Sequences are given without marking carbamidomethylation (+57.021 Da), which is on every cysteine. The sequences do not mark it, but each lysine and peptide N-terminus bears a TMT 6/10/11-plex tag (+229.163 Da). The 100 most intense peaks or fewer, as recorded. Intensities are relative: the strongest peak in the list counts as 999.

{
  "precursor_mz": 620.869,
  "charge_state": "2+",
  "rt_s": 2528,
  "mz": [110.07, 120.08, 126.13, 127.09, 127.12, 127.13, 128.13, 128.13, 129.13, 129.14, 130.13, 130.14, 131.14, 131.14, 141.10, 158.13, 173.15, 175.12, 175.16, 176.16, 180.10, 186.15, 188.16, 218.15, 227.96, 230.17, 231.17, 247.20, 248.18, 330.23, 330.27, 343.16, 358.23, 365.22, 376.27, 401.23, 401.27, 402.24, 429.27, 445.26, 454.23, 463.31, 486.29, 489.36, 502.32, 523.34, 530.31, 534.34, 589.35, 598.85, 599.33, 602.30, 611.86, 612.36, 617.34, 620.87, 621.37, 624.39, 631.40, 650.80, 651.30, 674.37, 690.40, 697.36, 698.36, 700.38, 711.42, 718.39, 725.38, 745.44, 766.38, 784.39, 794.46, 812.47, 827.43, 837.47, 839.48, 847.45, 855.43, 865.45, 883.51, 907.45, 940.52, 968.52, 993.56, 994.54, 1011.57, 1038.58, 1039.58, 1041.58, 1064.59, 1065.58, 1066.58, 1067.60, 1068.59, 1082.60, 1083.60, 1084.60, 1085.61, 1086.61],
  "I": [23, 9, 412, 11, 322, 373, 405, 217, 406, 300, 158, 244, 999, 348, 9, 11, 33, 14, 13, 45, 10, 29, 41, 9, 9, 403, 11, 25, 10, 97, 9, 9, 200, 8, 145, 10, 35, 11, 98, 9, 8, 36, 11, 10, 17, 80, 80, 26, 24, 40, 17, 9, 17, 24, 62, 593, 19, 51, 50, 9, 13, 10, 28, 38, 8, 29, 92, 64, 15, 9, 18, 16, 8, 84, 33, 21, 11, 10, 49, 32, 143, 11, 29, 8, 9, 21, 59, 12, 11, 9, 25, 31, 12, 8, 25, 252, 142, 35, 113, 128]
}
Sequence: QATSTFK (high, 99%)
PTMs: only the fixed ones
Formula: C50[13C]8H95N11[15N]2O16
Monoisotopic mass: 1239.7229 Da
Matched intensity: 80%
Backbone bonds with an ion: 6 of 6
From protein: Integrin beta-PS (mys, P11584)
Location: 833-839
Taxon: Drosophila melanogaster
Precursor neutral mass: 1239.723 Da
Ions assigned: 376.27 y1+, 523.34 y2+, 624.39 y3+, 711.42 y4+, 812.47 y5+, 883.51 y6+, 358.23 b1+, 429.27 b2+, 530.31 b3+, 617.34 b4+, 718.39 b5+, 865.45 b6+, 794.46 y5-H2O+, 599.33 b4-H2O+, 700.38 b5-H2O+, 847.45 b6-H2O+, 330.23 a1+, 401.27 a2+, 502.32 a3+, 589.35 a4+, 690.40 a5+, 837.47 a6+, 611.86 precursor-H2O++, 612.36 precursor-NH3++, 620.87 precursor++, 120.08 imm. F, 230.17 tag ion, 126.13 tag reporter, 127.12 tag reporter, 127.13 tag reporter, 128.13 tag reporter, 128.13 tag reporter, 129.13 tag reporter, 129.14 tag reporter, 130.13 tag reporter, 130.14 tag reporter, 131.14 tag reporter, 131.14 tag reporter, 231.17 tag ion 13C, 621.37 precursor++ 13C

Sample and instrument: Material from Drosophila melanogaster was analysed. The study asks how the Cul4-DDB1 substrate receptor BRWD3 controls H3K4 methylation in Drosophila. Anti-HA immunoprecipitates from embryos expressing BRWD3-HA and from Oregon-R control embryos (three biological replicates each) were TMT-labelled, pooled and analysed together to find BRWD3 interactors. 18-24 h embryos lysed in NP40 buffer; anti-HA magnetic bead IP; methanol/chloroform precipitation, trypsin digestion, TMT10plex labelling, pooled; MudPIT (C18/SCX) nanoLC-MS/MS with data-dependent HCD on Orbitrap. Sample conditions: material: embryos; time: 18-24 h after egg laying; extract: anti-HA immunoprecipitation; mixed conditions: BRWD3-HA IP and Oregon-R control IP, 3 replicates each. Enzyme used for proteolysis: trypsin. Which instrument and fragmentation? Orbitrap Fusion and HCD.